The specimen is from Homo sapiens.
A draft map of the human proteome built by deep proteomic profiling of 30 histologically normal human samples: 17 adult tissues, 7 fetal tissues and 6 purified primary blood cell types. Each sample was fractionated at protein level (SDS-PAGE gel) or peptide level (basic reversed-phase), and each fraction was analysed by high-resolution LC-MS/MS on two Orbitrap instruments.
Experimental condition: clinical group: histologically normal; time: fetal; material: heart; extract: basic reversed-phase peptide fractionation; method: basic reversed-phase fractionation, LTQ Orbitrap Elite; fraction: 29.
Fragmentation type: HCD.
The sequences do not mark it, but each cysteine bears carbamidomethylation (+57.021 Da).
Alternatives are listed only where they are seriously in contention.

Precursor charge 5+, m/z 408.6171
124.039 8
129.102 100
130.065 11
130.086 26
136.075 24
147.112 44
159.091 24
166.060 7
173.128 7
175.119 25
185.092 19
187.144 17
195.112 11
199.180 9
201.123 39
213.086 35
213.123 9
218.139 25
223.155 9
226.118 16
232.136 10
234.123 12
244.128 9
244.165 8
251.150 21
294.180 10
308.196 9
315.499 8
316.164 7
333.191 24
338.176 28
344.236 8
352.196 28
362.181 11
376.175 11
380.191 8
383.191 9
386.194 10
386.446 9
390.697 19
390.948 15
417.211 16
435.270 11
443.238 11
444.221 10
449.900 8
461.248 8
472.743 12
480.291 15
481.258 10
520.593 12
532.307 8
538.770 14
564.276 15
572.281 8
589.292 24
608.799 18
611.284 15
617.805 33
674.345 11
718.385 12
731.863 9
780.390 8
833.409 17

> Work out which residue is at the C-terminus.
Lysine, symbol K.

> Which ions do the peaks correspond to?
147.112: y1 +K
333.191: y2 +W
461.248: y3 +Q
718.385: y5 +KE
833.409: y6 +D
417.211: y6++
481.258: y7++ +K
538.770: y8++ +D
589.292: y9++ +T
617.805: y10++ +G
674.345: y11++ +L
449.900: y11+++
731.863: y12++ +D
780.390: y13++ +P
520.593: y13+++
480.291: b4
129.102: y1-H2O
130.086: y1-NH3
316.164: y2-NH3
443.238: y3-H2O
444.221: y3-NH3
572.281: y4-H2O
472.743: y7-NH3++
608.799: y10-H2O++
213.123: b2-NH3
232.136: b4-NH3++
338.176: b6-NH3++
352.196: TLH internal
383.191: PDLG internal
159.091: W immonium

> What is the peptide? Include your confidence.
KTLHPDLGTDKDKEQWK
Assignment confidence: 99%

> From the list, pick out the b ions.
b4.

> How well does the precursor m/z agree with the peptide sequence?
By calculation the m/z is 408.6169, which means an error of +0.4 ppm.

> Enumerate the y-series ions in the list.
y1, y2, y3, y5, y6, y7, y8, y9, y10, y11, y12 and y13.